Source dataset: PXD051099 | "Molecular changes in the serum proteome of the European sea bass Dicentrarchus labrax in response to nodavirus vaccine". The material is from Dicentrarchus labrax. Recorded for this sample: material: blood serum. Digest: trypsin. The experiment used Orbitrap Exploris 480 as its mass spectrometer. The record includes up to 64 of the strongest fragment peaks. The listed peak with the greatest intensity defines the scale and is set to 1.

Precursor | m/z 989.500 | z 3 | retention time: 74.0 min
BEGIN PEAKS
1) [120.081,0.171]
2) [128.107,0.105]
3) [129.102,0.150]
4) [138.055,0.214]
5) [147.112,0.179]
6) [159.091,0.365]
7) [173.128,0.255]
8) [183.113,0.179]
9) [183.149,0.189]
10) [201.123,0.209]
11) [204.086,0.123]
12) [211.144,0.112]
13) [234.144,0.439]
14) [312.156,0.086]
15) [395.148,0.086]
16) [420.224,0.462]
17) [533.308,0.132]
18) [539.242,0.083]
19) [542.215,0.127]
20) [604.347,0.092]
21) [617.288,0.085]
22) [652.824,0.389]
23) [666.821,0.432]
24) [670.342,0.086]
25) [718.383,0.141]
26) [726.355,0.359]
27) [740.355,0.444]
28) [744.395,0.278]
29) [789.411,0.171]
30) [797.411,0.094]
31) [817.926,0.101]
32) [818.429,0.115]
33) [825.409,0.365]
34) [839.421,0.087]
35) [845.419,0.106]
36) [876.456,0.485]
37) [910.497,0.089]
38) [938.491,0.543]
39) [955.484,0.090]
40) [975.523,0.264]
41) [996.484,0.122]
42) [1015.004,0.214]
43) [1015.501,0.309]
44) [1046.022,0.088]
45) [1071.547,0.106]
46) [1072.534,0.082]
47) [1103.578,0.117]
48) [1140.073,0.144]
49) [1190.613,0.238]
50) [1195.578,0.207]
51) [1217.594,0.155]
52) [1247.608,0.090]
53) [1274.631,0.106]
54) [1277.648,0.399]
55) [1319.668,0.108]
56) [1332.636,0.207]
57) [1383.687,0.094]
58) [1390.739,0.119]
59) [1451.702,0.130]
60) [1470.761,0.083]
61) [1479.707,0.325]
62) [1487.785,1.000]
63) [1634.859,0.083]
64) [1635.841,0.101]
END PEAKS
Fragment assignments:
ion	m/z
y1	147.11
y2	234.14
y3	420.22
y4	533.31
y5	604.35
y6	718.38
y8	876.46
y9	975.52
y10	1103.58
y11	1190.61
y12	1277.65
y13	1390.74
y14	1487.79
y14^2+	744.40
y15	1634.86
y15^2+	817.93
y18^2+	1015.00
y19^2+	1071.55
y20^2+	1140.07
y25^2+	1383.69
b2	201.12
b8	825.41
b9	938.49
b11	1195.58
b12	1332.64
b12^2+	666.82
b13	1479.71
b13^2+	740.36
b15^2+	845.42
b18^2+	996.48
b19^2+	1046.02
b23^2+	1217.59
y1-H2O	129.10
y14-NH3	1470.76
b2-H2O	183.11
b3-H2O	312.16
b7-H2O	670.34
a2	173.13
a8	797.41
a9	910.50
a13	1451.70
int LP-CO	183.15
int LP	211.14
int PC(cam)H	395.15
int PC(cam)HF	542.22
immonium F	120.08
immonium W	159.09
y15^2+ M+1	818.43
y18^2+ M+1	1015.50
Proposed sequence: VTEGSTIHLPC(cam)HFPLSSQVSANALWSK
How sure: confident
Modified residues: carbamidomethylation on C11
Monoisotopic mass: 2965.4756 Da
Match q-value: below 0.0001
Protein: Serpin peptidase inhibitor, clade G (C1 inhibitor), member 1 (serping1, A0A8C4IUI1)
Location: 115-141
Protein's organism: Dicentrarchus labrax
Observed mass: 2965.478 Da